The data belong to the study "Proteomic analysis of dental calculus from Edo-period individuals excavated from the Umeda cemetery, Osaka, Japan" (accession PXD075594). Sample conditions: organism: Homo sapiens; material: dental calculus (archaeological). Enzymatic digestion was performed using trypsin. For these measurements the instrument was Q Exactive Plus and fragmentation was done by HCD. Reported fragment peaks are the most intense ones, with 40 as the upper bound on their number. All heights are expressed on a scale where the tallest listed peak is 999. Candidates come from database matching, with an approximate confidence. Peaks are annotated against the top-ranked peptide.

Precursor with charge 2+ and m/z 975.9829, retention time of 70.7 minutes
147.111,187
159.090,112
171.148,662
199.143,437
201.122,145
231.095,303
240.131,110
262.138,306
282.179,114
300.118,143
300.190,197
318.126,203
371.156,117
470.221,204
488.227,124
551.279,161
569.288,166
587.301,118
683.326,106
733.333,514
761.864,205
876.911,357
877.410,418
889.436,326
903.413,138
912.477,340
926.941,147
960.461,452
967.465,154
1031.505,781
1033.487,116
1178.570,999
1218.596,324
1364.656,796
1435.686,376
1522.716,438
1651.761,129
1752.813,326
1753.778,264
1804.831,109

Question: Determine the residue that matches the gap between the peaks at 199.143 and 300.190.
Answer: A gap of 101.047 fits threonine (T), residue mass 101.048.

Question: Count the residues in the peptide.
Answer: 18 residues in total.

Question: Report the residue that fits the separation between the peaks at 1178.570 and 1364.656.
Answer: gap=186.086; residue=tryptophan (W); residue mass=186.079

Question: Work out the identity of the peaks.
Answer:
147.111 y1
262.138 y2
733.333 y7
889.436 y8
960.461 y9
1031.505 y10
1178.570 y11
1364.656 y12
1435.686 y13
1522.716 y14
761.864 y14++
1651.761 y15
1752.813 y16
876.911 y16++
199.143 b2
300.190 b3
587.301 b6
1804.831 b17
282.179 b3-H2O
569.288 b6-H2O
171.148 a2
967.465 prec-NH3++
201.122 internal VT
231.095 internal TE
300.118 internal TES-H2O
318.126 internal TES
159.090 imm. W
877.410 y16++ 13C

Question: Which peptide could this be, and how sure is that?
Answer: VVTESAWFAARPSGTEDK [0.99]

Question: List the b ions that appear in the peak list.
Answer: b2, b3, b6 and b17.

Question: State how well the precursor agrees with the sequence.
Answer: The theoretical value, m/z 975.9814, yields a relative error of +1.5 ppm.